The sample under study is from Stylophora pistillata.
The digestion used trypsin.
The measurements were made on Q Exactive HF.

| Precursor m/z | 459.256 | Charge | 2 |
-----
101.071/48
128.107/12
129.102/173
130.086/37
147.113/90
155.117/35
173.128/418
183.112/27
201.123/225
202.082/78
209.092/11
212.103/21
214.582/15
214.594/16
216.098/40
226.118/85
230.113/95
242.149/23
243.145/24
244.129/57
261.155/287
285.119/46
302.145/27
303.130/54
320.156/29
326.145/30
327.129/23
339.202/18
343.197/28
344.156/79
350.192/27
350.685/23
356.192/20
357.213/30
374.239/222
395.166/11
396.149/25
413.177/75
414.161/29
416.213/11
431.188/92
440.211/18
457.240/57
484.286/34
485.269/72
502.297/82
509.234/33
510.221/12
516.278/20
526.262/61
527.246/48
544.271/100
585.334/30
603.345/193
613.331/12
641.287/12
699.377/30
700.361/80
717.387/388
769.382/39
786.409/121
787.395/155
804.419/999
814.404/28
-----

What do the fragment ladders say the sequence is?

Given a precursor m/z of 459.256 and a charge of 2+, the neutral mass equals 916.497 Da.

y ladder, read from the C-terminal end, beginning with water plus a proton (19.018):
y1 147.113: +128.095 = K
y2 261.155: +114.042 = N
y3 374.239: +113.084 = L/I
y4 502.297: +128.058 = Q
y5 603.345: +101.048 = T
y6 717.387: +114.042 = N
y7 804.419: +87.032 = S
From the last y ion up to MH+: 113.09 = L/I

Series: b; read from: N-terminus; start: a proton (1.007):
b2 201.123: +200.116 = possibly L/I + S, or T + V
b4 416.213: +215.090 = possibly N + T, or Q + S
b5 544.271: +128.058 = Q
Spacing between the final b ion and MH+ minus water: 355.22 = unidentified residues

This spectrum was matched to ISNTQLNK, which has a computed mass of 916.498 Da. The masses do not tell L from I, so that choice is not read from the ladders.

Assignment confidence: 99%
Marked peaks: 147.113 -> y1; 261.155 -> y2; 374.239 -> y3; 502.297 -> y4; 603.345 -> y5; 717.387 -> y6; 804.419 -> y7; 201.123 -> b2; 416.213 -> b4; 544.271 -> b5; 129.102 -> y1-H2O; 130.086 -> y1-NH3; 243.145 -> y2-H2O; 244.129 -> y2-NH3; 357.213 -> y3-NH3; 484.286 -> y4-H2O; 485.269 -> y4-NH3; 585.334 -> y5-H2O; 699.377 -> y6-H2O; 700.361 -> y6-NH3; 350.192 -> y6-H2O 2+; 350.685 -> y6-NH3 2+; 786.409 -> y7-H2O; 787.395 -> y7-NH3; 183.112 -> b2-H2O; 526.262 -> b5-H2O; 527.246 -> b5-NH3; 173.128 -> a2; 516.278 -> a5; 202.082 -> internal-SN; 212.103 -> internal-TQ-H2O; 216.098 -> internal-NT; 230.113 -> internal-TQ; 242.149 -> internal-QL; 285.119 -> internal-SNT-H2O; 303.130 -> internal-SNT; 326.145 -> internal-NTQ-H2O; 343.197 -> internal-TQL; 344.156 -> internal-NTQ; 356.192 -> internal-QLN; 431.188 -> internal-SNTQ; 457.240 -> internal-NTQL; 101.071 -> immonium Q